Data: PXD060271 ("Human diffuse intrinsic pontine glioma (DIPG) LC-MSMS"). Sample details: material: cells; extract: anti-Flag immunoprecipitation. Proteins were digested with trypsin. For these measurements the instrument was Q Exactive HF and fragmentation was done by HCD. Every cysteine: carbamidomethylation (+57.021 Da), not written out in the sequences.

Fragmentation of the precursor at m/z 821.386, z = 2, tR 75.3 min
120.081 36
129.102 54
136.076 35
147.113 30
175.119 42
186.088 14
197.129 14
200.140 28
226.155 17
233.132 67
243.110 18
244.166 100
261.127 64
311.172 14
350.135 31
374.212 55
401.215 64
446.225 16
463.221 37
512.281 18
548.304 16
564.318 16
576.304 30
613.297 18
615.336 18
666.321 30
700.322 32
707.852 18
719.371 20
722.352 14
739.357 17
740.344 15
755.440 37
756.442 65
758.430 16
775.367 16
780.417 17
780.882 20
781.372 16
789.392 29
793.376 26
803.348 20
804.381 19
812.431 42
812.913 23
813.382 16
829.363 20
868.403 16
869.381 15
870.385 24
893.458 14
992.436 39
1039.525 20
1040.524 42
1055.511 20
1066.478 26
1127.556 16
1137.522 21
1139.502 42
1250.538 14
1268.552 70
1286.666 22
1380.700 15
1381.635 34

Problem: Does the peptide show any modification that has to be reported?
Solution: Yes, it is modified: oxidation on M1.

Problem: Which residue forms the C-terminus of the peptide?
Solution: Arginine [R].

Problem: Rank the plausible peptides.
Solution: M[+15.9949]LIEFYESPDPER - 90%

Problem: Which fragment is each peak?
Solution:
175.119  y1
401.215  y3
613.297  y5
700.322  y6
829.363  y7
992.436  y8
1139.502  y9
1268.552  y10
1381.635  y11
261.127  b2
374.212  b3
813.382  b6
1250.538  y10-H2O
739.357  y12-NH3^2
197.129  b2-CH4SO
233.132  a2
120.081  F immonium
136.076  Y immonium

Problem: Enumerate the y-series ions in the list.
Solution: y1, y3, y5, y6, y7, y8, y9, y10 and y11.

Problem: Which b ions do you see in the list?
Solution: b2, b3 and b6.

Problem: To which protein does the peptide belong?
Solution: 1-acyl-sn-glycerol-3-phosphate acyltransferase epsilon (AGPAT5, Q9NUQ2), residues 291 to 303.